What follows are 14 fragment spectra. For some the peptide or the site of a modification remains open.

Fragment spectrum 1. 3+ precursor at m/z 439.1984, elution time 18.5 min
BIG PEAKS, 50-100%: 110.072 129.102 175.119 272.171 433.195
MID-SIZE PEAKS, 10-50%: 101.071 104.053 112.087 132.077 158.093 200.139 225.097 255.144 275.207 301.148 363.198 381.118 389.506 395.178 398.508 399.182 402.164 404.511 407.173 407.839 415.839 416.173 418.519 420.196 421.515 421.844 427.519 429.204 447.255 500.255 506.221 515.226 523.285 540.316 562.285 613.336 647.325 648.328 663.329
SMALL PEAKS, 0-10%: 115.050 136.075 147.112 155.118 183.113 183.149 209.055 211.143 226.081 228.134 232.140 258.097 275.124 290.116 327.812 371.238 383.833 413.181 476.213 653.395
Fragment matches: 175.119 = y1, 363.198 = y3, 500.255 = y4, 613.336 = y5, 158.093 = y1-NH3, 225.097 = b2-H2O, 226.081 = b2-NH3, 433.195 = p-H2O³⁺, 101.071 = immonium Q, 110.072 = immonium H, 112.087 = immonium R-NH3
Best candidate: NQGDHLLHSTR with a calcium ion in place of two protons (+37.947 Da) (unlocalised)
Certainty: 40%

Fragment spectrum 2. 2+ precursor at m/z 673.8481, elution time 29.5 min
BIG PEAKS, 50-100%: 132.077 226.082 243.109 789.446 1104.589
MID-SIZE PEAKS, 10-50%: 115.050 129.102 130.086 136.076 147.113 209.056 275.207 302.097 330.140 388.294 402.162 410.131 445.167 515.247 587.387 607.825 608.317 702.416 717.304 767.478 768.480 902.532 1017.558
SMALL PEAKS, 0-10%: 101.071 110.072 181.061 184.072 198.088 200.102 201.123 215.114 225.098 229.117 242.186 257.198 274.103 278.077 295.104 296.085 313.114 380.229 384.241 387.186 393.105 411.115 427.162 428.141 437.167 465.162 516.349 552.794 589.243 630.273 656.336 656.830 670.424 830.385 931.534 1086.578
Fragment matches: 147.113 = y1, 275.207 = y2, 388.294 = y3, 516.349 = y4, 587.387 = y5, 702.416 = y6, 789.446 = y7, 902.532 = y8, 1017.558 = y9, 1104.589 = y10, 552.794 = y10²⁺, 243.109 = b2, 330.140 = b3, 445.167 = b4, 129.102 = y1-H2O, 130.086 = y1-NH3, 257.198 = y2-H2O, 1086.578 = y10-H2O, 607.825 = y11-H2O²⁺, 608.317 = y11-NH3²⁺, 225.098 = b2-H2O, 226.082 = b2-NH3, 313.114 = b3-NH3, 428.141 = b4-NH3, 215.114 = a2, 200.102 = int(AQ), 201.123 = int(IS), 229.117 = int(DI), 242.186 = int(IK), 274.103 = int(SDA), 387.186 = int(ISDA), 402.162 = int(SDAQ), 101.071 = immonium Q
Best candidate: NQSDISDAQIKK
Certainty: 99%
PTMs: none
Explained intensity: 60%

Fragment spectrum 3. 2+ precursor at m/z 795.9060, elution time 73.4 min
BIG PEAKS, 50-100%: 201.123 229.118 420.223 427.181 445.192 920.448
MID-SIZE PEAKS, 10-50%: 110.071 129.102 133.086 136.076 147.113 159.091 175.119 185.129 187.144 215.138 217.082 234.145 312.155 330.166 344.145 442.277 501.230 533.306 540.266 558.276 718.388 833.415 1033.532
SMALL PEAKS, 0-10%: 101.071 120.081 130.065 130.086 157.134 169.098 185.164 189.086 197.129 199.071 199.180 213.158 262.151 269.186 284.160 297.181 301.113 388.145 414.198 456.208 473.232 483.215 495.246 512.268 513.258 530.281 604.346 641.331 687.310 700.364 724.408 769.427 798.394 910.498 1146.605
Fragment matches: 147.113 = y1, 234.145 = y2, 420.223 = y3, 533.306 = y4, 604.346 = y5, 718.388 = y6, 833.415 = y7, 920.448 = y8, 1033.532 = y9, 1146.605 = y10, 229.118 = b2, 344.145 = b3, 445.192 = b4, 558.276 = b5, 129.102 = y1-H2O, 130.086 = y1-NH3, 427.181 = b4-H2O, 540.266 = b5-H2O, 201.123 = a2, 530.281 = a5, 157.134 = int(AL-CO), 185.129 = int(AL), 187.144 = int(TL-CO), 189.086 = int(DT-CO), 197.129 = int(TL-H2O), 199.071 = int(DT-H2O), 215.138 = int(TL), 217.082 = int(DT), 301.113 = int(N(+0.98)NA), 312.155 = int(IDT-H2O), 330.166 = int(IDT), 388.145 = int(SN(+0.98)NA), 414.198 = int(N(+0.98)NAL), 159.091 = immonium W
Best candidate: DIDTLISN(+0.98)NALWSK
Certainty: 95%
PTMs: deamidation on N8
Explained intensity: 77%

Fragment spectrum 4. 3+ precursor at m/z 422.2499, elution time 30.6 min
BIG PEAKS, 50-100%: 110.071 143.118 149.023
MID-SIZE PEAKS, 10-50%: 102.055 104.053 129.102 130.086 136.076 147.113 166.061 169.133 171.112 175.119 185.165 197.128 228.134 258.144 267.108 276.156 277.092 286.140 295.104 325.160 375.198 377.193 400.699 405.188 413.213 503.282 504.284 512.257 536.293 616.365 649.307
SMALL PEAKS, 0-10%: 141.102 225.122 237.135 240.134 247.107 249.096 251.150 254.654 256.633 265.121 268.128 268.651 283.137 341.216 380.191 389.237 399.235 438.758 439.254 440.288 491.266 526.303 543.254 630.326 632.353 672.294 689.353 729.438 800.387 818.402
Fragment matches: 147.113 = y1, 276.156 = y2, 389.237 = y3, 503.282 = y4, 616.365 = y5, 399.235 = b3, 536.293 = b4, 268.651 = b4²⁺, 438.758 = b7²⁺, 129.102 = y1-H2O, 130.086 = y1-NH3, 258.144 = y2-H2O, 283.137 = b2-NH3, 632.353 = b5-NH3, 341.216 = int(IIN), 102.055 = immonium E, 110.071 = immonium H
Best candidate: NK(+57.02)VHIINLEK
Certainty: 65%
Other contenders: (+57.02)-NKVHIINLEK, probability 10%
Positional isomers that this scan does not fully resolve.

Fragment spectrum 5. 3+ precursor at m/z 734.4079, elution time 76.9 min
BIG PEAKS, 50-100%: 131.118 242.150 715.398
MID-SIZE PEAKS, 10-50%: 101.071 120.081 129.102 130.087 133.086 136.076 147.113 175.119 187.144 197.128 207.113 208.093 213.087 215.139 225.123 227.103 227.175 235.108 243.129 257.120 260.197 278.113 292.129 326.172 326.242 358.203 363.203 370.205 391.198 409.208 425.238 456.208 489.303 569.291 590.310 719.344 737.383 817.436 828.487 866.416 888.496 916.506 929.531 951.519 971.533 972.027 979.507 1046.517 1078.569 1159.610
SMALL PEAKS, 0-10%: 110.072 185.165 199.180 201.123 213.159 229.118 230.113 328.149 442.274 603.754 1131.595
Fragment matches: 147.113 = y1, 260.197 = y2, 489.303 = y4, 715.398 = y6, 358.203 = y6²⁺, 828.487 = y7, 929.531 = y8, 916.506 = y16²⁺, 242.150 = b2, 370.205 = b3, 1046.517 = b9, 129.102 = y1-H2O, 130.087 = y1-NH3, 971.533 = y17-H2O²⁺, 972.027 = y17-NH3²⁺, 225.123 = b2-NH3, 326.172 = int(PDI), 328.149 = int(PET), 425.238 = int(PDIV), 456.208 = int(PETQ), 569.291 = int(PETQL), 101.071 = immonium Q
Best candidate: LQQPDIVETLITLPETQLK + a sodium ion in place of a proton (+21.982 Da) (site open)
Certainty: 90%

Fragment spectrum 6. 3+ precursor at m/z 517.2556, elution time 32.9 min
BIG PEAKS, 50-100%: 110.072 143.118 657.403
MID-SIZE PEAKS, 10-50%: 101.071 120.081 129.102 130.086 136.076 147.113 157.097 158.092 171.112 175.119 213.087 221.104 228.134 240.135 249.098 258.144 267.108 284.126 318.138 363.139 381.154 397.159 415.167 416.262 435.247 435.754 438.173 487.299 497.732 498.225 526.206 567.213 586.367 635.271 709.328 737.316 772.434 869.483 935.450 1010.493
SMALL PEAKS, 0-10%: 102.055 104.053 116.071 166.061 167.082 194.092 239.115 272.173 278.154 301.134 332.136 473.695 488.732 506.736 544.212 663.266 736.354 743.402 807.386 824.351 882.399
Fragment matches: 175.119 = y1, 416.262 = y4, 487.299 = y5, 586.367 = y6, 657.403 = y7, 772.434 = y8, 869.483 = y9, 435.247 = y9²⁺, 267.108 = b2, 381.154 = b3, 544.212 = b4, 158.092 = y1-NH3, 249.098 = b2-H2O, 363.139 = b3-H2O, 526.206 = b4-H2O, 663.266 = b5-H2O, 332.136 = b5-H2O²⁺, 438.173 = b7-H2O²⁺, 473.695 = b8-H2O²⁺, 102.055 = a1, 239.115 = a2, 143.118 = int(AV-CO), 171.112 = int(AV), 213.087 = int(PN(+0.98)), 284.126 = int(PN(+0.98)A), 110.072 = immonium H, 136.076 = immonium Y
Best candidate: EHNYHPN(+0.98)AVAAGLR
Certainty: 99%
PTMs: deamidation on N7
Explained intensity: 55%

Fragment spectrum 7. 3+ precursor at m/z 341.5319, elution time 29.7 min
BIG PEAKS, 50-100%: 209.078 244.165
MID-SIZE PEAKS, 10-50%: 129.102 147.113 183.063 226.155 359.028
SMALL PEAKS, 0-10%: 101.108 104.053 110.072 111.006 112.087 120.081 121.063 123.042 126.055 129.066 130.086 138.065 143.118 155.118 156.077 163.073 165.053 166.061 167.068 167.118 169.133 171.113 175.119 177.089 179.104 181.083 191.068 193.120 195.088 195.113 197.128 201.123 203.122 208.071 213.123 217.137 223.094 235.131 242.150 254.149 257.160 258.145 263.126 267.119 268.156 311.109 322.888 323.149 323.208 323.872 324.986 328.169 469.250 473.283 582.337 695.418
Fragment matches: 147.113 = y1, 469.250 = y4, 235.131 = y4²⁺, 582.337 = y5, 695.418 = y6, 197.128 = b2, 328.169 = b3, 129.102 = y1-H2O, 130.086 = y1-NH3, 257.160 = y2-H2O, 258.145 = y2-NH3, 169.133 = a2, 101.108 = immonium K, 104.053 = immonium M, 110.072 = immonium H
Best candidate: PVMIIGHQK
Certainty: 65%

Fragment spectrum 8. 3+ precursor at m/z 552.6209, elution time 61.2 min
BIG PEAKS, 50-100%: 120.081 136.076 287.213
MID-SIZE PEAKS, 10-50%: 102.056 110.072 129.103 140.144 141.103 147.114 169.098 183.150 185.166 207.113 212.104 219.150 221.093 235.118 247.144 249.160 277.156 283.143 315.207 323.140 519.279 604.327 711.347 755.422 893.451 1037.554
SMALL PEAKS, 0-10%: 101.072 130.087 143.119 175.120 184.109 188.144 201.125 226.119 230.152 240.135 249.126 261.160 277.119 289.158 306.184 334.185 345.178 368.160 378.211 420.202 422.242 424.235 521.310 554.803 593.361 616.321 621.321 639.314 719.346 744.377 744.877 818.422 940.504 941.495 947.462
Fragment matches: 175.120 = y1, 289.158 = y2, 420.202 = y3, 604.327 = y5, 719.346 = y6, 818.422 = y7, 947.462 = y8, 639.314 = y11²⁺, 744.377 = y13²⁺, 169.098 = b2, 141.103 = a2, 102.056 = immonium E, 744.877 = y13²⁺ isotope
Best candidate: PAPISDKEVDAIMNR
Certainty: 90%
PTMs: none
Explained intensity: 13%

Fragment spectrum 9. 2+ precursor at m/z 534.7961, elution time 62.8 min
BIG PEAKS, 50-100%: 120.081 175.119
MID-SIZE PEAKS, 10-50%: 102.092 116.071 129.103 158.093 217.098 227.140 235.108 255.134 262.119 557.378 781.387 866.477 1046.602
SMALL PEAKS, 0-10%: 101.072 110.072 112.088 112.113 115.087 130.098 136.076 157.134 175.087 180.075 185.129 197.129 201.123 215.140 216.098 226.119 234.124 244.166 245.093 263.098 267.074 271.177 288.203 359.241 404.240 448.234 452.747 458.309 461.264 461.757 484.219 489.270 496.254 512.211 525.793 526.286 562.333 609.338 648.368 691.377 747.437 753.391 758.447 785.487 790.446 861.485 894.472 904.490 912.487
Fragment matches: 175.119 = y1, 288.203 = y2, 359.241 = y3, 458.309 = y4, 557.378 = y5, 404.240 = y7²⁺, 461.264 = y8²⁺, 262.119 = b2, 512.211 = b4, 781.387 = b7, 894.472 = b8, 158.093 = y1-NH3, 271.177 = y2-NH3, 691.377 = y6-NH3, 790.446 = y7-NH3, 904.490 = y8-NH3, 452.747 = y8-NH3²⁺, 245.093 = b2-NH3, 234.124 = a2, 484.219 = a4, 753.391 = a7, 866.477 = a8, 525.793 = p-H2O²⁺, 526.286 = p-NH3²⁺, 157.134 = int(AI-CO), 185.129 = int(AI), 112.088 = immonium R-NH3, 120.081 = immonium F
Best candidate: FNVEVVAIR, carrying a sodium ion in place of a proton (+21.982 Da) at an undetermined site
Certainty: 90%

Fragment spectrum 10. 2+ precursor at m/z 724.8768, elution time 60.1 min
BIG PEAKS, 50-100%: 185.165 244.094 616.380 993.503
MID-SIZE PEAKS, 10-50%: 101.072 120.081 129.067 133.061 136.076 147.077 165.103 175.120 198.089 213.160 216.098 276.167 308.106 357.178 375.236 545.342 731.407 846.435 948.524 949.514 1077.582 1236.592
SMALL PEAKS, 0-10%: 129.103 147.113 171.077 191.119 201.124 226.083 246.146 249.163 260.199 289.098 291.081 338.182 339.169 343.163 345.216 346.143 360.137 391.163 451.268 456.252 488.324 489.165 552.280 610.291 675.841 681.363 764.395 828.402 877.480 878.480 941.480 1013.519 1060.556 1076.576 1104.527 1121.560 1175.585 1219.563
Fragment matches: 175.120 = y1, 276.167 = y2, 375.236 = y3, 488.324 = y4, 545.342 = y5, 616.380 = y6, 731.407 = y7, 846.435 = y8, 993.503 = y9, 1121.560 = y10, 1236.592 = y11, 213.160 = b2, 1104.527 = y10-NH3, 552.280 = y10-H2O²⁺, 1219.563 = y11-NH3, 610.291 = y11-NH3²⁺, 185.165 = a2, 129.067 = int(AG), 201.124 = int(VT), 216.098 = int(N(+0.98)Q-CO), 244.094 = int(N(+0.98)Q), 357.178 = int(LN(+0.98)Q), 391.163 = int(N(+0.98)QF), 101.072 = immonium Q, 120.081 = immonium F
Best candidate: VLN(+0.98)QFDDAGIVTR
Certainty: 99%
PTMs: deamidation on N3
Explained intensity: 69%

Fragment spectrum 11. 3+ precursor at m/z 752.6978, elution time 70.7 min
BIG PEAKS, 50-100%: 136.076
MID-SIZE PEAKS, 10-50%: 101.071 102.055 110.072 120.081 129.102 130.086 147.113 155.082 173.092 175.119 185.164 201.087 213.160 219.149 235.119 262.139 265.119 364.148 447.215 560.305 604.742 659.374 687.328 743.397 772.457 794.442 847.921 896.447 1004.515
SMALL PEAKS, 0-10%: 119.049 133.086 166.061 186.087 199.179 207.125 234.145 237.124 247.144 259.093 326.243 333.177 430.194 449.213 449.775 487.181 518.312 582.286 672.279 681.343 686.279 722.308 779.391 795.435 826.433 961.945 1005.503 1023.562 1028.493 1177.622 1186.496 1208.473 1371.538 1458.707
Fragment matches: 147.113 = y1, 262.139 = y2, 333.177 = y3, 447.215 = y4, 560.305 = y5, 659.374 = y6, 772.457 = y7, 1458.707 = y13, 779.391 = y14²⁺, 847.921 = y15²⁺, 896.447 = y16²⁺, 1028.493 = y18²⁺, 201.087 = b2, 364.148 = b3, 1208.473 = b11, 604.742 = b11²⁺, 1371.538 = b12, 686.279 = b12²⁺, 129.102 = y1-H2O, 130.086 = y1-NH3, 430.194 = y4-NH3, 173.092 = a2, 185.164 = int(IV-CO), 186.087 = int(NA), 207.125 = int(PH-CO), 213.160 = int(IV), 235.119 = int(PH), 237.124 = int(YT-CO), 265.119 = int(YT), 326.243 = int(IIV), 449.213 = int(PHVD), 102.055 = immonium E, 110.072 = immonium H, 136.076 = immonium Y
Best candidate: AEYTPHVDTGDYIIVLNADK, carrying a sodium ion in place of a proton (+21.982 Da) at an undetermined site
Certainty: 90%

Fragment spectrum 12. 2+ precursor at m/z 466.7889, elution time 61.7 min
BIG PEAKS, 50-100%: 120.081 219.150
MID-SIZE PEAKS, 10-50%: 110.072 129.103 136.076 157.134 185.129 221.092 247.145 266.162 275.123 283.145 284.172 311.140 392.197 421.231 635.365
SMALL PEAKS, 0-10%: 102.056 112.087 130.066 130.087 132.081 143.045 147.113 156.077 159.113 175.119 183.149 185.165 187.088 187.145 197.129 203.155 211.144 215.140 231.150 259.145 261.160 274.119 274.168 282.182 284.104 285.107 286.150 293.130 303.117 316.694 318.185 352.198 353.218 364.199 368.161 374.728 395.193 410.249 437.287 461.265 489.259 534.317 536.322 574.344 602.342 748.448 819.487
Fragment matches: 147.113 = y1, 284.172 = y2, 421.231 = y3, 534.317 = y4, 635.365 = y5, 318.185 = y5²⁺, 748.448 = y6, 374.728 = y6²⁺, 819.487 = y7, 410.249 = y7²⁺, 185.129 = b2, 129.103 = y1-H2O, 130.087 = y1-NH3, 266.162 = y2-H2O, 157.134 = a2, 352.198 = int(TLH), 489.259 = int(TLHH), 110.072 = immonium H
Best candidate: IAITLHHK
Certainty: 99%
PTMs: none
Explained intensity: 29%

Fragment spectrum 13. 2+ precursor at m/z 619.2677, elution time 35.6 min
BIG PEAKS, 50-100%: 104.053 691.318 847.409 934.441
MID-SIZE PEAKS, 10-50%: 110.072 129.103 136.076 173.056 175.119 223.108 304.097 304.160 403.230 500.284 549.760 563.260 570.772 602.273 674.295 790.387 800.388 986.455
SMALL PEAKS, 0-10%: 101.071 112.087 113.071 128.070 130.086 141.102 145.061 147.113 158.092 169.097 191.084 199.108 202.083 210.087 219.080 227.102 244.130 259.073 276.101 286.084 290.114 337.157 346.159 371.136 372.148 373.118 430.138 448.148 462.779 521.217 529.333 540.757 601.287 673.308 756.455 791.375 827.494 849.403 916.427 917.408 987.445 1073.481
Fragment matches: 175.119 = y1, 304.160 = y2, 403.230 = y3, 563.260 = y4, 691.318 = y5, 346.159 = y5²⁺, 790.387 = y6, 847.409 = y7, 934.441 = y8, 173.056 = b2, 304.097 = b3, 448.148 = b5, 158.092 = y1-NH3, 673.308 = y5-H2O, 674.295 = y5-NH3, 337.157 = y5-H2O²⁺, 916.427 = y8-H2O, 917.408 = y8-NH3, 286.084 = b3-H2O, 373.118 = b4-H2O, 430.138 = b5-H2O, 145.061 = a2, 276.101 = a3, 191.084 = int(MS-CO), 219.080 = int(MS), 244.130 = int(SGV), 101.071 = immonium Q, 104.053 = immonium M, 112.087 = immonium R-NH3
Best candidate: N(+0.98)GMSGVQC(+57.02)VER
Certainty: 99%
PTMs: deamidation on N1 and carbamidomethylation on C8
Explained intensity: 66%

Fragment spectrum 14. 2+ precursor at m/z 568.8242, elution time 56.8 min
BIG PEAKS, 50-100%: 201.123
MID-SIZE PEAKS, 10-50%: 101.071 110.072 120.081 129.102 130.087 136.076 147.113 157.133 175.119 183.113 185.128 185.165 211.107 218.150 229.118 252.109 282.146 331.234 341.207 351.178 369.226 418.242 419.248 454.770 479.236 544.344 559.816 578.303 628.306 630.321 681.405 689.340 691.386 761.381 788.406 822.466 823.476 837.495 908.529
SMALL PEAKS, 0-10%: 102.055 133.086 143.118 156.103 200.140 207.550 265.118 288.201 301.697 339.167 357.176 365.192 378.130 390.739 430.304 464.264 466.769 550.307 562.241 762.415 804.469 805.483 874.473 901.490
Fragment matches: 147.113 = y1, 218.150 = y2, 331.234 = y3, 430.304 = y4, 544.344 = y5, 681.405 = y6, 341.207 = y6²⁺, 390.739 = y7²⁺, 837.495 = y8, 419.248 = y8²⁺, 908.529 = y9, 454.770 = y9²⁺, 229.118 = b2, 357.176 = b4, 129.102 = y1-H2O, 130.087 = y1-NH3, 200.140 = y2-H2O, 211.107 = b2-H2O, 282.146 = b3-H2O, 339.167 = b4-H2O, 689.340 = b7-H2O, 788.406 = b8-H2O, 901.490 = b9-H2O, 102.055 = a1, 201.123 = a2, 559.816 = p-H2O²⁺, 157.133 = int(LA-CO), 185.128 = int(LA), 252.109 = int(HN), 351.178 = int(VHN), 365.192 = int(AGVH), 464.264 = int(HNVL), 110.072 = immonium H
Best candidate: EVAGVHNVLAK
Certainty: 99%
PTMs: none
Explained intensity: 62%

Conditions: Proteins were subjected to digestion with trypsin. The mass spectrometer used was Q Exactive HF, with HCD as the fragmentation method.